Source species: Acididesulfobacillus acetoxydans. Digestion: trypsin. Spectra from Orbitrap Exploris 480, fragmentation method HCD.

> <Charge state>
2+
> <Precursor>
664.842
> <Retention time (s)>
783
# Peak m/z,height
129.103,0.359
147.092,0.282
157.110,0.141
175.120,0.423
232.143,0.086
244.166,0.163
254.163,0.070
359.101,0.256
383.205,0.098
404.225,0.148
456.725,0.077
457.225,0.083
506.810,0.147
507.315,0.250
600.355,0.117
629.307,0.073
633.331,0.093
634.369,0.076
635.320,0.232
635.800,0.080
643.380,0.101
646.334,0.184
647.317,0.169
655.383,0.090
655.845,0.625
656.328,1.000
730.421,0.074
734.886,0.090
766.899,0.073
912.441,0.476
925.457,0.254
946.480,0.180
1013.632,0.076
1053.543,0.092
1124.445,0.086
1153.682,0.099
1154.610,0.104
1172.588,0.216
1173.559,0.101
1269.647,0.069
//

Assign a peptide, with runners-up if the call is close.
RPEWQVEQTR
Match probability: 0.99

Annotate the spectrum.
175.12 [y1], 404.23 [y3], 946.48 [y7], 254.16 [b2], 383.21 [b3], 925.46 [b7], 157.11 [y1-H2O], 656.33 [precursor-NH3^2]

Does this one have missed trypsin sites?
The peptide contains none.